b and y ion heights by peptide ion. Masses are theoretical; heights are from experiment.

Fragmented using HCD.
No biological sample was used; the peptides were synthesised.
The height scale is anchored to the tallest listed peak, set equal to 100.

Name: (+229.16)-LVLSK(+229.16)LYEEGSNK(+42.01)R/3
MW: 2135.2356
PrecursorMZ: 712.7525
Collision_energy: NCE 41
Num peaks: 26
175.119 51 y1
343.254 100 b1
345.224 13 y2
442.323 68 b2
459.267 5 y3
500.352 30 b5^2
546.299 4 y4
555.407 28 b3
556.894 21 b6^2
603.321 48 y5
638.426 15 b7^2
642.439 17 b4
702.947 14 b8^2
732.363 28 y6
747.909 5 y10^2
767.468 7 b9^2
791.425 9 y11^2
795.979 9 b10^2
839.495 2 b11^2
847.967 11 y12^2
861.406 15 y7
896.516 6 b12^2
897.502 13 y13^2
981.569 7 b13^2
1024.469 24 y8
1137.553 18 y9

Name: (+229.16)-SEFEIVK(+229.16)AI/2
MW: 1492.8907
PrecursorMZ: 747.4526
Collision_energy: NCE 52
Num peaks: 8
317.202 50 b1
446.245 100 b2
560.397 8 y3
593.313 48 b3
659.465 3 y4
722.356 88 b4
835.440 11 b5
934.508 2 b6

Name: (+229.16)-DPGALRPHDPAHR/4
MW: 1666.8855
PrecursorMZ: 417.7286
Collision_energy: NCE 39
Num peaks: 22
156.593 3 y2^2
175.119 57 y1
192.111 1 y3^2
240.638 14 y4^2
277.140 4 y7^3
312.178 22 y2
345.197 100 b1
366.680 1 y6^2
383.215 33 y3
396.882 1 b9^3
420.250 16 b6^2
442.250 5 b2
468.777 18 b7^2
480.268 59 y4
499.271 28 b3
537.306 7 b8^2
570.308 23 b4
594.820 8 b9^2
613.829 1 y11^2
683.393 7 b5
747.394 8 b12^2
829.406 3 y7

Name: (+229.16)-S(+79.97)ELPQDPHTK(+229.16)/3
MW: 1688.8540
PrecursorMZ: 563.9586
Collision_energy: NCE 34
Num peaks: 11
307.695 51 y3^2
356.221 100 y4^2
376.276 26 y1
397.169 7 b1
477.323 82 y2
526.211 6 b2
526.290 13 y7^2
614.382 18 y3
639.295 33 b3
711.435 18 y4
979.434 39 b6

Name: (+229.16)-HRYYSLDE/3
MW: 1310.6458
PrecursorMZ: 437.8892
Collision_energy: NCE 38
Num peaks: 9
148.060 100 y1
262.169 22 b2^2
263.087 24 y2
343.700 14 b3^2
425.232 42 b4^2
468.748 59 b5^2
525.290 15 b6^2
582.804 27 b7^2
936.489 10 b5

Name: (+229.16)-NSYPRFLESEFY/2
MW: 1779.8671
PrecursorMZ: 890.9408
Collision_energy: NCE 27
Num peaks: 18
182.081 4 y1
329.150 16 y2
344.213 12 b1
431.245 10 b2
497.769 3 b6^2
554.311 5 b7^2
594.308 20 b3
618.832 47 b8^2
662.348 5 b9^2
726.870 95 b10^2
800.404 100 b11^2
847.462 4 b5
1107.615 4 b7
1187.573 24 y9
1236.657 7 b8
1350.636 9 y10
1437.668 19 y11
1452.732 22 b10

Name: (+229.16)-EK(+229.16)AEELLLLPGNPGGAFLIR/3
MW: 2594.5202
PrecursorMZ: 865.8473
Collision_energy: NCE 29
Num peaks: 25
175.119 2 y1
415.748 3 y8^2
458.779 3 b4^2
523.300 13 b5^2
549.806 16 y11^2
579.842 34 b6^2
606.348 4 y12^2
636.384 83 b7^2
676.414 1 y6
692.926 100 b8^2
733.436 3 y7
749.468 43 b9^2
830.488 19 y8
883.527 2 b12^2
944.531 3 y9
1001.553 7 y10
1045.593 2 b5
1098.605 80 y11
1158.677 3 b6
1211.690 11 y12
1271.761 6 b7
1324.774 6 y13
1384.845 8 b8
1437.858 2 y14
1497.929 7 b9